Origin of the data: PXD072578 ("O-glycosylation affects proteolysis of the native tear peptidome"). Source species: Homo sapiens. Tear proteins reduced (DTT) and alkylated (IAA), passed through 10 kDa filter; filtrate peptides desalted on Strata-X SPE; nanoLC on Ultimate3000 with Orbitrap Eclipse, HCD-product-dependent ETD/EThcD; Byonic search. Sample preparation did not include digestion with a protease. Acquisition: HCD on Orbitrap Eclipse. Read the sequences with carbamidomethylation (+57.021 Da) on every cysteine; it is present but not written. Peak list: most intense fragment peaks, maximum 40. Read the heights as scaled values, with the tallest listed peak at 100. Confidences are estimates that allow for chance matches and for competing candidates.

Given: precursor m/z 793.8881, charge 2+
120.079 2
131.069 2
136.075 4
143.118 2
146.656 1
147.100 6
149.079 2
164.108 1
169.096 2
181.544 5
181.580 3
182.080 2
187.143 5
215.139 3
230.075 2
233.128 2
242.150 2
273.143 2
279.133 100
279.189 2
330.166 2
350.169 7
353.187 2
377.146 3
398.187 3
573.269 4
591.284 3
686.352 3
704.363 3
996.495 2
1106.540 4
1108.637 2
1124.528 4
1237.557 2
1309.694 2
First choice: TLDGGFIYEAGLAPY 99%
Modifications: none
Formula: C75H107N15O23
Calculated mass: 1585.7664 Da
Matched intensity: 78%
Cleavages seen: 8 of 14
Taxon: Homo sapiens
Precursor neutral mass: 1585.762 Da
Stretches of unproven order: T1-L2, G4-F6, Y8-G11
What each peak is: [(182.080, "y1"), (279.133, "y2"), (350.169, "y3"), (996.495, "y9"), (215.139, "b2"), (330.166, "b3"), (591.284, "b6"), (704.363, "b7"), (1124.528, "b11"), (573.269, "b6-H2O"), (686.352, "b7-H2O"), (187.143, "a2"), (169.096, "AP internal"), (230.075, "DGG internal"), (242.150, "AGL internal"), (377.146, "DGGF internal"), (120.079, "imm. F"), (136.075, "imm. Y")]